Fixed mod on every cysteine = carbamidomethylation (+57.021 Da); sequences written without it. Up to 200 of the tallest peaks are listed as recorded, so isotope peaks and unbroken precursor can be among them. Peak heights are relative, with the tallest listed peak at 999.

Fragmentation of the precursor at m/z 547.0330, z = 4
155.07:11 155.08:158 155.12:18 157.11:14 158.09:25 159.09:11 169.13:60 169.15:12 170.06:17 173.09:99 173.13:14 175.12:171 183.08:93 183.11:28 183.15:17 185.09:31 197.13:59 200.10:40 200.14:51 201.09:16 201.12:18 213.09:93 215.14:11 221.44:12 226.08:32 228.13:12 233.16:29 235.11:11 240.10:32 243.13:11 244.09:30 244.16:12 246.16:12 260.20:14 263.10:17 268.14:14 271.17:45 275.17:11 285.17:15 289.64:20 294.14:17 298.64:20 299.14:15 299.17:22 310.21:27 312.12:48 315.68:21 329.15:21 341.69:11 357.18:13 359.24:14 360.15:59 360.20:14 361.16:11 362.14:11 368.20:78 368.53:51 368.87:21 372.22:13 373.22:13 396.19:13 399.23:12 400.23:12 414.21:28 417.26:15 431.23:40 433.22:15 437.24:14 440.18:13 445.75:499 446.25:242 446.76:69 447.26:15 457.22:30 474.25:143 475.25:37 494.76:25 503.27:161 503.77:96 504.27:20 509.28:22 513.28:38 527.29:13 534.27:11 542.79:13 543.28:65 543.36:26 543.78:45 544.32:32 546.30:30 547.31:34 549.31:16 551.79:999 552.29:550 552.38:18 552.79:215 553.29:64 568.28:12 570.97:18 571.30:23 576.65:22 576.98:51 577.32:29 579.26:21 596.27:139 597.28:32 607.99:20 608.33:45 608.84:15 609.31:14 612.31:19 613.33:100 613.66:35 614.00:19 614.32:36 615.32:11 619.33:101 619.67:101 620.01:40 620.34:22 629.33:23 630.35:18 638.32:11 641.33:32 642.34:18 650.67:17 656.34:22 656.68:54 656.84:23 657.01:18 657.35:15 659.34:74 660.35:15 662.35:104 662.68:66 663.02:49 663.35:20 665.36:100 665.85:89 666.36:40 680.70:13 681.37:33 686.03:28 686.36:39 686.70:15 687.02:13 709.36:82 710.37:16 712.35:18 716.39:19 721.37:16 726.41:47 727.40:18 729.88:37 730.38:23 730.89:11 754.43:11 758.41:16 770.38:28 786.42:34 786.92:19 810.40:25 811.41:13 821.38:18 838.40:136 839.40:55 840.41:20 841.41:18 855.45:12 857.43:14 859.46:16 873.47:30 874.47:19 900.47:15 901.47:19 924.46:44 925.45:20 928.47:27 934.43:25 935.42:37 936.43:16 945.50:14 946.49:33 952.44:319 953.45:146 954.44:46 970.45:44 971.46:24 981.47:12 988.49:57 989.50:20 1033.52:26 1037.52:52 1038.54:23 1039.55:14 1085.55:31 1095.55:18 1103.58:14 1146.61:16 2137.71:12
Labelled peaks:
ion	m/z
y9 2+	551.79
y9 2+ iso1	552.29
y7 2+	445.75
b8-H2O	952.44
y7 2+ iso1	446.25
y9 2+ iso2	552.79
y1	175.12
y8 2+	503.27
b8-H2O iso1	953.45
y4	474.25
b5-H2O	596.27
b7-H2O	838.40
y16 3+	662.35
y15 3+	619.33
y15 3+ iso1	619.67
y11 2+	665.36
y5-NH3	613.33
a2	173.09
y8 2+ iso1	503.77
b2-H2O	183.08
internal-PD	213.09
y11 2+ iso1	665.85
b6-H2O	709.36
y9 3+	368.20
y7 2+ iso2	446.76
y16 3+ iso1	662.68
y9-NH3 2+	543.28
y9 2+ iso3	553.29
internal-PDF	360.15
y8-NH3	988.49
b7-H2O iso1	839.40
internal-NI-CO	200.14
y9 3+ iso1	368.53
y16 3+ iso2	663.02
b3-H2O	312.12
y6-NH3	726.41
b8-H2O iso2	954.44
y9-NH3 2+ iso1	543.78
y10 2+	608.33
b8	970.45
y15 3+ iso2	620.01
y11 2+ iso2	666.36
y17 3+ iso1	686.36
internal-RLEN	513.28
y12 2+	729.88
y4 iso1	475.25
y13 2+	786.42
internal-EN-H2O	226.08
b5-H2O iso1	597.28
internal-PD-CO	185.09
y9-NH3	1085.55
y7-NH3	873.47
y4-NH3	457.22
internal-EN	244.09
internal-EQR	414.21
y17 3+	686.03
y1-NH3	158.09
y8-NH3 2+	494.76
y12 2+ iso1	730.38
y11-NH3 2+	656.84
y15 3+ iso3	620.34
y14 3+	576.65
internal-AEQ	329.15
y5 2+	315.68
y9 3+ iso2	368.87
b5-H2O 2+	298.64
y8 2+ iso2	504.27
y16 3+ iso3	663.35
b7-H2O iso2	840.41
y8-NH3 iso1	989.50
y13 2+ iso1	786.92
y5	630.35
internal-DF	263.10
b2	201.09
b6-H2O iso1	710.37
y12-NH3 2+	721.37
internal-FIR	417.26
y17 3+ iso2	686.70
y7 2+ iso3	447.26
internal-QR	285.17
b5-H2O 2+ iso1	299.14
y7-NH3 2+	437.24
y1-H2O	157.11
internal-EQRL	527.29
y9-H2O 2+	542.79
y6 2+	372.22
b4-H2O	440.18
internal-RLE	399.23
y2	246.16
internal-NI	228.13
internal-LE-CO	215.14
internal-LE	243.13
internal-PDF iso1	361.16
Ranked matches: {"EAEQRLENIPDFIRPMAR": "99%"}
Share of listed intensity explained: 74%
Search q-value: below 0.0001
Protein match: Light-independent protochlorophyllide reductase subunit B-like C-terminal domain-containing protein (NITMOv2_0340, A0A0K2G743)
Location: 202-219
Species: Nitrospira moscoviensis
Order taken from the database: P15-M16

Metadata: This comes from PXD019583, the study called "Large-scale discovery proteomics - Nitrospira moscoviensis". The material is from Nitrospira moscoviensis. The protease here was trypsin. Acquisition instrument: Q Exactive.